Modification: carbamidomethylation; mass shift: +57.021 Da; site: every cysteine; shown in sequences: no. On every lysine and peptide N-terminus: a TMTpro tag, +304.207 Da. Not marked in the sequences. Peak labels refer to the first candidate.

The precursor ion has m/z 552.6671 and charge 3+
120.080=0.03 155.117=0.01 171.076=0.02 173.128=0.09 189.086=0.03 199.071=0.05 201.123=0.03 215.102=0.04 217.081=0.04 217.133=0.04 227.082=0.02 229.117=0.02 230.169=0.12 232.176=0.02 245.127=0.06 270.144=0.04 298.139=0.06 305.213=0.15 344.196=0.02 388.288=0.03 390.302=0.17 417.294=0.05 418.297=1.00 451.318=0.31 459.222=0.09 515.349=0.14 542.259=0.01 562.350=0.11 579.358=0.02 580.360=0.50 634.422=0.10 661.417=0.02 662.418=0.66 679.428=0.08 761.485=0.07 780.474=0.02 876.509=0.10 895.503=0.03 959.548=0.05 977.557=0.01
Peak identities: 451.318: y1 +K, 679.428: y3 +ID, 780.474: y4 +T, 895.503: y5 +D, 418.297: b1 +I, 515.349: b2 +P, 662.418: b3 +F, 761.485: b4 +V, 876.509: b5 +D, 977.557: b6 +T, 661.417: y3-H2O, 959.548: b6-H2O, 390.302: a1, 634.422: a3, 189.086: int. DT-CO, 199.071: int. DT-H2O, 201.123: int. ID-CO, 215.102: int. VD, 217.081: int. DT, 217.133: int. PF-CO, 229.117: int. ID, 245.127: int. PF, 344.196: int. PFV, 459.222: int. PFVD, 120.080: imm F, 305.213: cleaved tag
Ranking:
1. IPFVDTIDK (confidence 99%)
PTMs: only the fixed ones; Molecular formula: C65[13C]14H128N12[15N]4O21; Bonds covered: 7 of 8; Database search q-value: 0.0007; Order not fixed by the main ion series: I7-D8

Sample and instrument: Enzymatic digestion was performed using trypsin. The instrument was Orbitrap Exploris 480. Multiply charged fragments may be listed at their singly charged m/z, since the data were charge-deconvoluted.